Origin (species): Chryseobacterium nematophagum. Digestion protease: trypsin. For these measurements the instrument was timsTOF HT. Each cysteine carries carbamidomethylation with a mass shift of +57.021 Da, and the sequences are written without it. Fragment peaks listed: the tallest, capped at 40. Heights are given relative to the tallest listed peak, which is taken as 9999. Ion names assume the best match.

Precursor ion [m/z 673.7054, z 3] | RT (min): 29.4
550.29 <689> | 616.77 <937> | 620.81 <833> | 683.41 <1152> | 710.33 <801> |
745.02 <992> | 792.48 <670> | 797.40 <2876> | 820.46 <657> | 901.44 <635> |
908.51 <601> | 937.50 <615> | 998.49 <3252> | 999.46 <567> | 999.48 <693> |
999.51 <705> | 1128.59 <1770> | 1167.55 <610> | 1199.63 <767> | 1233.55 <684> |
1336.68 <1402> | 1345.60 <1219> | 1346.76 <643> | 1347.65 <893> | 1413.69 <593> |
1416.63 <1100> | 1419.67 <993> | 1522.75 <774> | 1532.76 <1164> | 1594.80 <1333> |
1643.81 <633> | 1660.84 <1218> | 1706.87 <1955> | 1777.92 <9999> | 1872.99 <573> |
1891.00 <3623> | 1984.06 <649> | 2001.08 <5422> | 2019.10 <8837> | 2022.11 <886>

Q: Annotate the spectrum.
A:
y_7	908.51
y_9 +GY	1128.59
y_10 +A	1199.63
y_11 +H	1336.68
y_13 +AD	1522.75
y_14^2 +A	797.40
y_15 +I	1706.87
y_16 +A	1777.92
y_17 +I	1891.00
b_7	683.41
b_8 +H	820.46
b_12^2	620.81
b_15 +YKE	1660.84
b_17 +IV	1872.99
y_17-NH3^2	937.50
b_15-NH3	1643.81
a_8	792.48
precursor	2019.10

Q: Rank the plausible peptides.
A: KIAIAADHAGYEYKEIVK, 99%

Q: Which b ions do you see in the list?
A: b7, b8, b12, b15 and b17.